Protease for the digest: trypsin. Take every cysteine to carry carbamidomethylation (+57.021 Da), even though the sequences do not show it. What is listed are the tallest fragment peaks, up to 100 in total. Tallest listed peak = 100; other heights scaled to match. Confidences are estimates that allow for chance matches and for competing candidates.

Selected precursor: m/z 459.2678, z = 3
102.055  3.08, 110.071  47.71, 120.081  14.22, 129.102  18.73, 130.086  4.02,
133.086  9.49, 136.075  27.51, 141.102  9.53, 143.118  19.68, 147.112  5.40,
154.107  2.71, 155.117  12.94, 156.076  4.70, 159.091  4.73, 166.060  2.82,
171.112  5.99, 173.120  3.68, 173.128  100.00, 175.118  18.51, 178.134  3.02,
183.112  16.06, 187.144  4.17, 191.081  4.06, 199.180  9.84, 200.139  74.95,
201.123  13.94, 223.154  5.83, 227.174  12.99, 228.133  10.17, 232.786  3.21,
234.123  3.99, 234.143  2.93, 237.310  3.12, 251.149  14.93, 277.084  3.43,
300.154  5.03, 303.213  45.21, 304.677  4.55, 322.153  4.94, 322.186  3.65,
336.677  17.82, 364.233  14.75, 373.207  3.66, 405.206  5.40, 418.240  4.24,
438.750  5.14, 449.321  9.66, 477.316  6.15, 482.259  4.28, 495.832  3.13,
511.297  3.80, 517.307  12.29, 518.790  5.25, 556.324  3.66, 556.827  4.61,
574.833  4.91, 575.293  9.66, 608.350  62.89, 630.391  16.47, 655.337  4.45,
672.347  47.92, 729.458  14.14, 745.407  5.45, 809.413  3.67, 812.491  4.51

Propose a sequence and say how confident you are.
NILLLHPGPVM[+15.9949]R 95%

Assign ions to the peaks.
y1 175.118
y2 322.153
y5 575.293
y6 672.347
y6++ 336.677
y7 809.413
y7++ 405.206
y10++ 574.833
b2 228.133
y5-CH4SO 511.297
y6-CH4SO 608.350
y6-CH4SO++ 304.677
y7-CH4SO 745.407
y7-CH4SO++ 373.207
a2 200.139
int LLH 364.233
int LLLH 477.316
H immonium 110.071

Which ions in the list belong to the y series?
y1, y2, y5, y6, y7 and y10.

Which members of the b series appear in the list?
b2.

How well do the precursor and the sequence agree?
The calculated value is m/z 459.2675, and the resulting error is +0.7 ppm.

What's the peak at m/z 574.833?
m/z 574.833 is y10++: the last 10 residues (LLLHPGPVMR), charge 2+.